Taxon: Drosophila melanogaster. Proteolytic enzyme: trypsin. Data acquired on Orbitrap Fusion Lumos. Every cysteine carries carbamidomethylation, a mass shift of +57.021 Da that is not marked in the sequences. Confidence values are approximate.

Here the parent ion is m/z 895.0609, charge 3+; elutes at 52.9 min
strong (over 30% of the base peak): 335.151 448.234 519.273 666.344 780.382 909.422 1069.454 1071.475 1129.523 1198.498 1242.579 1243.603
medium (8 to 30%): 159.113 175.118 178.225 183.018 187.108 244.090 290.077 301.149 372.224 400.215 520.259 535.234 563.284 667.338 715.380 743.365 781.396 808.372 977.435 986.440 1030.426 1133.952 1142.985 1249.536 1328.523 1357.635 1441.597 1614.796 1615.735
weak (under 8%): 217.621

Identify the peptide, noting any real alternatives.
VSNVWQHYDINEECENFAICR
P(correct): 0.99
Next best: none

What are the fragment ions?
1069.454: y8, 1198.498: y9, 909.422: y7, 519.273: y4, 1129.523: b9, 335.151: y2, 780.382: y6, 666.344: y5, 1242.579: b10, 448.234: y3, 1441.597: y11, 301.149: b3, 1133.952: y17-17^2, 400.215: b4, 535.234: y8^2, 175.118: y1, 372.224: a4, 159.113: a2, 187.108: b2

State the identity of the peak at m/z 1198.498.
That peak, m/z 1198.498, is y9: the last 9 residues (ECENFAICR), charge 1+.

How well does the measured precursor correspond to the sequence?
A theoretical m/z of 895.0603 puts the error at +0.7 ppm.

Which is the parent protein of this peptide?
Boundary element associated factor (BEAF-32, Q94513), residues 6 to 26.

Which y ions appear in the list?
y1, y2, y3, y4, y5, y6, y7, y8, y9 and y11.